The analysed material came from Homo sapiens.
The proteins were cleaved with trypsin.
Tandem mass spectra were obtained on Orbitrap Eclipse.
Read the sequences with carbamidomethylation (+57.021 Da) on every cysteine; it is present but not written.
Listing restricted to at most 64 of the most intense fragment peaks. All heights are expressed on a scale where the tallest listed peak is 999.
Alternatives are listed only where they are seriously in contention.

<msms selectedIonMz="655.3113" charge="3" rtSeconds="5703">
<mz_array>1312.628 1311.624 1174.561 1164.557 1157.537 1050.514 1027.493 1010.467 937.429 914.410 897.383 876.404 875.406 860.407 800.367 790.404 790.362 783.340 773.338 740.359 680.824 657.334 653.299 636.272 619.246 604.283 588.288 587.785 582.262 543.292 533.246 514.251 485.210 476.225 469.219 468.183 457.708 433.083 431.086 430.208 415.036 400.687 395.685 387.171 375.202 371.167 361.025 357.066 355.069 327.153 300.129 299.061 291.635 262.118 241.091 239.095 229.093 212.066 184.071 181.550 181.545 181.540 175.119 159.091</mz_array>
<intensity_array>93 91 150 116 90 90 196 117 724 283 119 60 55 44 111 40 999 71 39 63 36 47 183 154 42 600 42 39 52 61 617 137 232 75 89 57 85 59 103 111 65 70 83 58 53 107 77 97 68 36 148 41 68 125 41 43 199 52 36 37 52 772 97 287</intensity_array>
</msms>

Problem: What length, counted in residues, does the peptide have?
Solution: A total of 17 residues.

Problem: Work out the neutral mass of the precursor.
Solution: The expression (m/z − 1.00728) × 3 evaluates to 1962.912 Da.

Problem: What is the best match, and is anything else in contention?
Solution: {"NNAANPAFNLFWAGWDR": "99%"}

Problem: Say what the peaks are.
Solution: Imm-W at 159.091; y1 at 175.119; b2-NH3 at 212.066; b2 at 229.093; internal-FN at 262.118; b3 at 300.129; b4 at 371.167; internal-FNL at 375.202; y6-NH3++ at 387.171; y6++ at 395.685; internal-NPAF at 430.208; b5-NH3 at 468.183; y7++ at 469.219; y3 at 476.225; b5 at 485.210; y4 at 533.246; internal-PAFNL at 543.292; b6 at 582.262; y5 at 604.283; b7-NH3 at 636.272; b7 at 653.299; y12++ at 740.359; y6-NH3 at 773.338; b8-NH3 at 783.340; y6 at 790.362; b8 at 800.367; b9-NH3 at 897.383; b9 at 914.410; y7 at 937.429; b10-NH3 at 1010.467; b10 at 1027.493; y8 at 1050.514; b11-NH3 at 1157.537; y9 at 1164.557; b11 at 1174.561; y10 at 1311.624; y10 M+1 at 1312.628

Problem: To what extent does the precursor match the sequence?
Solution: -0.2 ppm, based on a calculated m/z of 655.3115.

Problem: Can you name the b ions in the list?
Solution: b2, b3, b4, b5, b6, b7, b8, b9, b10 and b11.

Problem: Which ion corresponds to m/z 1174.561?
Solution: The signal at m/z 1174.561 is annotated b11: the first 11 residues (NNAANPAFNLF), charge 1+.